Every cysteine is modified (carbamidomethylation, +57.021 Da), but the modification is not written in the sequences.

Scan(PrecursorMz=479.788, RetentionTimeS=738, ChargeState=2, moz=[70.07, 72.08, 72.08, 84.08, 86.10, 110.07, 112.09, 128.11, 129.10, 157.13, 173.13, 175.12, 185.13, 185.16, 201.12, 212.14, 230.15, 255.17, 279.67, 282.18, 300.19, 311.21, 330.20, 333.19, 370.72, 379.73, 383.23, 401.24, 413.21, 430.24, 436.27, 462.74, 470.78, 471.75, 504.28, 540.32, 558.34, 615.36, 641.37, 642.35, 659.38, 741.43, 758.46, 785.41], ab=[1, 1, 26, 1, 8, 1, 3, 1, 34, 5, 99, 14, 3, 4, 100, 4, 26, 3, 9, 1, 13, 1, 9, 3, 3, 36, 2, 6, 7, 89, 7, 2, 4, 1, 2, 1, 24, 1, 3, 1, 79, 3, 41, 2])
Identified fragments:
- y1 +R, 175.12
- y3 +GT, 333.19
- y4 +P, 430.24
- y5 +K, 558.34
- y5++, 279.67
- y6 +T, 659.38
- y6++, 330.20
- y7 +V, 758.46
- y7++, 379.73
- y8++ +L, 436.27
- b2 +SL, 201.12
- b3 +V, 300.19
- b4 +T, 401.24
- y4-NH3, 413.21
- y5-H2O, 540.32
- y6-H2O, 641.37
- y6-NH3, 642.35
- y7-NH3, 741.43
- y7-H2O++, 370.72
- b3-H2O, 282.18
- b4-H2O, 383.23
- a2, 173.13
- p-H2O++, 470.78
- internal-TK-H2O, 212.14
- internal-TK, 230.15
- imm(P), 70.07
- imm(V), 72.08
- imm(K-NH3), 84.08
- imm(L/I), 86.10
- imm(R-NH3), 112.09
Candidate peptides:
1. SLVTKPGTR, confident, 99%
Mods: none
Elemental formula: C41H75N13O13
Calculated mass: 957.5607 Da
Intensity explained: 91%
From protein: Uncharacterized protein (FRAAL1951, Q0RPD2)
Taxon: Frankia alni
Order taken from the database: G7-T8

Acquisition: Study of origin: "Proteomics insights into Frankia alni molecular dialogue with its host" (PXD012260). The origin of the sample is Frankia alni ACN14a. Sample conditions: strain: ACN14a. The digest was prepared with trypsin. The instrument in this experiment was Q Exactive.